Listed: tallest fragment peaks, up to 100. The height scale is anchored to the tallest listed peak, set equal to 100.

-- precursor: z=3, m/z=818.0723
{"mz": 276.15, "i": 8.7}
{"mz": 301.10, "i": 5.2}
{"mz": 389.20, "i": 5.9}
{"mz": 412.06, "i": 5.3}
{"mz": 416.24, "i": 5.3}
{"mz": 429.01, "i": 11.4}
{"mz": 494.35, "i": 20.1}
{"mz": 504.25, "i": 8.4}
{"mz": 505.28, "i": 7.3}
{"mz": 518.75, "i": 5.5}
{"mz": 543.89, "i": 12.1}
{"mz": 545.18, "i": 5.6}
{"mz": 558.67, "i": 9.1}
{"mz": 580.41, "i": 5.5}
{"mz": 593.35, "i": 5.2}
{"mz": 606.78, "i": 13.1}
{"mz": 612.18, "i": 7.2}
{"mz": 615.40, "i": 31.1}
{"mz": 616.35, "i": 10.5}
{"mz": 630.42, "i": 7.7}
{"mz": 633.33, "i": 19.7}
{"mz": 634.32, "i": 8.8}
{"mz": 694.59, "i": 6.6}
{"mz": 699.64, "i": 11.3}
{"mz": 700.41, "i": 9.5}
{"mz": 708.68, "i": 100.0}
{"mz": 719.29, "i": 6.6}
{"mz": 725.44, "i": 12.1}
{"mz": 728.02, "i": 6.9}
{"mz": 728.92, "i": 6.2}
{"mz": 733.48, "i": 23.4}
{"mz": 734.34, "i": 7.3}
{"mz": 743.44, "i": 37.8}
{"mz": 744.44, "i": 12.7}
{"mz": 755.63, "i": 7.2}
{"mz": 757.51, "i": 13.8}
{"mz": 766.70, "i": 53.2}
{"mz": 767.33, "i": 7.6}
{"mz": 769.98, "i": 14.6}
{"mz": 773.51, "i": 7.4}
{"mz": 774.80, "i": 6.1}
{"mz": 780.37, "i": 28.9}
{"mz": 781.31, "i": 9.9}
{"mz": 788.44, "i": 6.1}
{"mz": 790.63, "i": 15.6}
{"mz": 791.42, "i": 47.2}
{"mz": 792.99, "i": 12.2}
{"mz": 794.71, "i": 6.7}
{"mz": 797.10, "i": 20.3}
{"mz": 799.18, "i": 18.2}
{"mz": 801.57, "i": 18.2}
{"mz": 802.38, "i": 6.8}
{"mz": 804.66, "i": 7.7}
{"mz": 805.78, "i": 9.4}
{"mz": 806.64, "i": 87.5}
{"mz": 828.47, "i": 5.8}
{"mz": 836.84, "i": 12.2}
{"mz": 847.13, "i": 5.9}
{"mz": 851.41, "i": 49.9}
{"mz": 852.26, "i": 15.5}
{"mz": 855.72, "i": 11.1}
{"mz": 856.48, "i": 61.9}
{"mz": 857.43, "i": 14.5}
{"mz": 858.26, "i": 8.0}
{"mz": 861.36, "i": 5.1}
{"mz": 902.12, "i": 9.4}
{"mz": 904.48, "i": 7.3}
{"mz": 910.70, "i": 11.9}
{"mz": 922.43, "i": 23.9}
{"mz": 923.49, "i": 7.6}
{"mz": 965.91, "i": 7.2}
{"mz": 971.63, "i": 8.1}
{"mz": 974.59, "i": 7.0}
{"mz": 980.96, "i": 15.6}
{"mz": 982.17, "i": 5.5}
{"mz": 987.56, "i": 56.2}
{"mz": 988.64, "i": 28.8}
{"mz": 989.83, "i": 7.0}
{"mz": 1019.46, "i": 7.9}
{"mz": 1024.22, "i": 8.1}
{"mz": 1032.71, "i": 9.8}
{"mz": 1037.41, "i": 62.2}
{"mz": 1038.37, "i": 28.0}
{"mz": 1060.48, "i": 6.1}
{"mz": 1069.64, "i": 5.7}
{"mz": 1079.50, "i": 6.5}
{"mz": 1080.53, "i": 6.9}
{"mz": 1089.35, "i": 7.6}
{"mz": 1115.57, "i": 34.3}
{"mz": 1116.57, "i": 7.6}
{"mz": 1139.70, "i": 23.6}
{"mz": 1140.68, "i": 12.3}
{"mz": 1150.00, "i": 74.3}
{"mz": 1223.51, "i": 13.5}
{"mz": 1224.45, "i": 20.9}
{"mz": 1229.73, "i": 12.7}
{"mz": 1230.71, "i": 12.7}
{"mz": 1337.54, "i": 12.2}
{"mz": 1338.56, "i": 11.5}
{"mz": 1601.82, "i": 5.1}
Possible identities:
1. [+229.1629]-LASEILMQNWDAAM[+15.9949]EDLTR (prob. 0.99)
Mods: a TMT 6/10/11-plex tag on the N-terminus and oxidation on M14; Monoisotopic mass: 2451.1977 Da; Share of listed intensity explained: 55%; From protein: Eukaryotic translation initiation factor 3 subunit E (EIF3E, P60228); Position in protein: 173-191; Organism: Homo sapiens; Measured neutral mass: 2451.195 Da
Fragment annotation:
708.68  b10^2
1037.41  y9
856.48  b6
987.56  b7
851.41  y7
743.44  b5
1115.57  b8
615.40  b9^2
780.37  y6
988.64  b7 13C
1038.37  y9 13C
922.43  y8
1139.70  b18^2
733.48  y12^2
633.33  y5
799.18  y13^2
801.57  b12^2
852.26  y7 13C
857.43  b6 13C
1223.51  y10
744.44  b5 13C
1229.73  b9
836.84  b13^2
1337.54  y11
725.44  b5-H2O
910.70  b14^2
1338.56  y11 13C
855.72  y14^2
781.31  y6 13C
1032.71  b16^2
634.32  y5 13C
276.15  y2
504.25  y4
1019.46  y9-H2O
630.42  b4
923.49  y8 13C
1116.57  b8 13C
904.48  y8-H2O
965.91  b15-H2O^2
612.18  y10^2
389.20  y3
1601.82  b12

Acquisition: organism=Homo sapiens. Proteolytic enzyme: trypsin. Fragmentation by CID; spectra measured on Orbitrap Fusion Lumos. Fragment masses are of low resolution, good to about 0.5 m/z.